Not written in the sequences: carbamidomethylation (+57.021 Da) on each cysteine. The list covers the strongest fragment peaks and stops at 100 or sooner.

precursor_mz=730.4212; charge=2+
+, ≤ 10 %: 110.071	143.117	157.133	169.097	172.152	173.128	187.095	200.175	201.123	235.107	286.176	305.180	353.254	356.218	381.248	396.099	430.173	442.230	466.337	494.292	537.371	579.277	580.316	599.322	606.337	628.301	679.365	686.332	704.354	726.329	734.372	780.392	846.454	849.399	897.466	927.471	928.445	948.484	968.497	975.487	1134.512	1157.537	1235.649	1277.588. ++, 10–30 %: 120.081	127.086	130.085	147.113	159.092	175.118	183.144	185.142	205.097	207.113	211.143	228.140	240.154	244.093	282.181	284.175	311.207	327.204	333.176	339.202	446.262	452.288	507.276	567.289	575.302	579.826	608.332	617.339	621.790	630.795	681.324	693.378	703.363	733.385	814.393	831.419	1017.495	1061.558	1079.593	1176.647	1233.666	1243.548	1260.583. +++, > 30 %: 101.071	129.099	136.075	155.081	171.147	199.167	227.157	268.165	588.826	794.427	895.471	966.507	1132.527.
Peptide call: LLGPLATTSVTTSAK
P(correct): 0.99
Mods: none
Explained intensity: 29%
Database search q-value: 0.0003
Source protein: (wild Malaysian banana) hypothetical protein (GSMUA_132810.1, A0A804IU97)
Peak labels: 130.085 y1-NH3+, 147.113 y1+, 201.123 y2-NH3+, 268.165 LGP internal, 282.181 PLA internal, 286.176 LAT internal, 305.180 y3+, 339.202 GPLA internal, 353.254 a4+, 381.248 b4+, 507.276 y5+, 579.826 y12-H2O++, 580.316 y12-NH3++, 588.826 y12++, 608.332 y13-H2O++, 617.339 y13++, 693.378 y7+, 794.427 y8+, 895.471 y9+, 966.507 y10+, 1079.593 y11+, 1176.647 y12+, 1233.666 y13+

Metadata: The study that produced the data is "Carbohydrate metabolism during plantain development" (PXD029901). Sample species: Musa AAB Group. Recorded for this sample: material: fruit pulp; extract: phenol extraction, ammonium acetate precipitation, tryptic digest. Enzymatic digestion was performed using trypsin. The spectra were recorded on Q Exactive.